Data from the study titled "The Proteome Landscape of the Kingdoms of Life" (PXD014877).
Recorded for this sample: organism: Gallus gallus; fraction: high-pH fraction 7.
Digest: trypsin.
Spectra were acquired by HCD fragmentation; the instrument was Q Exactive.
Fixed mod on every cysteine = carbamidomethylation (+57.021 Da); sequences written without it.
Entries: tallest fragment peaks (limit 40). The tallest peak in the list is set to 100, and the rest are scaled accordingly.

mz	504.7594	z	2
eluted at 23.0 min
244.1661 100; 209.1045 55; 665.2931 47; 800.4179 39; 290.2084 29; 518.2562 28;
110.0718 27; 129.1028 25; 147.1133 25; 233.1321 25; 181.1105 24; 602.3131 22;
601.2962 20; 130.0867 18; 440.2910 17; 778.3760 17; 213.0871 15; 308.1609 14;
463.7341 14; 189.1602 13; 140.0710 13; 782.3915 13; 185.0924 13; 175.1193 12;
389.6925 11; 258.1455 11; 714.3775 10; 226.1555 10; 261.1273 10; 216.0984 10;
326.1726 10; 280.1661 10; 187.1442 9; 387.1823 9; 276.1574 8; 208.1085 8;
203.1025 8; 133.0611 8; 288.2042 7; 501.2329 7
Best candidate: HAPTPADTAK 0.90
PTMs: none | Formula: C43H69N13O15 | Share of listed intensity explained: 33% | Bonds covered: 3 of 9 | Neutral mass: 1007.504 Da
Peak annotations:
b2+: 209.1045
y8+: 800.4179
imm. H: 110.0718
y1-H2O+: 129.1028
y1+: 147.1133
a2+: 181.1105
y6+: 602.3131
y1-NH3+: 130.0867
y8-H2O+: 782.3915
b8-H2O++: 387.1823